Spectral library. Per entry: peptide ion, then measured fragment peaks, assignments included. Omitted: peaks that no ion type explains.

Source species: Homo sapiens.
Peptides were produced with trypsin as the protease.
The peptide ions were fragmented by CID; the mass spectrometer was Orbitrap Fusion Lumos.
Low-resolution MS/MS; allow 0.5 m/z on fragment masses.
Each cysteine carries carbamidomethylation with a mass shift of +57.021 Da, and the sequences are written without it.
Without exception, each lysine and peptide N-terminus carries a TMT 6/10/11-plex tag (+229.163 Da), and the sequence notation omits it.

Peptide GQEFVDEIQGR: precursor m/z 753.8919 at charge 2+
[415.3]=14 "b2"
[473.3]=30 "y4"
[474.3]=12 "y4 iso1"
[544.3]=23 "b3"
[602.4]=100 "y5"
[691.4]=21 "b4"
[717.5]=10 "y6"
[790.5]=15 "b5"
[905.5]=76 "b6"
[963.5]=10 "y8"
[1034.5]=24 "b7"
[1332.7]=9 "b10"
Confidence in the match: confident

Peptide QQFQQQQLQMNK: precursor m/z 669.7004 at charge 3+
[376.3]=14 "y1"
[377.2]=4 "y1 iso1"
[486.3]=5 "b2"
[490.3]=43 "y2"
[509.3]=11 "b6(2+)"
[559.8]=4 "y7(2+)"
[573.3]=42 "b7(2+)"
[604.3]=6 "y3-NH3"
[621.4]=46 "y3"
[629.9]=100 "b8(2+)"
[633.4]=7 "b3"
[694.0]=17 "b9(2+)"
[732.4]=6 "y4-NH3"
[749.5]=34 "y4"
[759.5]=66 "b10(2+)"
[761.5]=15 "b4 or y10(2+)"
[862.6]=9 "y5"
[889.5]=12 "b5"
[1017.6]=9 "b6"
[1145.6]=9 "b7"
[1258.7]=8 "b8"
Confidence in the match: confident

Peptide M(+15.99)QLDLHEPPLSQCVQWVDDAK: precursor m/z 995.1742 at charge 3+
[447.3]=10 "y2"
[562.4]=5 "y3"
[677.4]=9 "y4"
[678.5]=4 "y4 iso1"
[733.5]=13 "b4"
[776.5]=7 "y5"
[846.6]=5 "b5"
[936.9]=100 "y14(2+)"
[947.8]=8 "b14(2+)"
[962.6]=13 "y6"
[963.5]=8 "y6 iso1"
[983.6]=5 "b6"
[1090.7]=8 "y7"
[1112.7]=31 "b7"
[1113.7]=18 "b7 iso1"
[1126.5]=17 "y17(2+)"
[1269.5]=11 "b19(2+)"
Confidence in the match: confident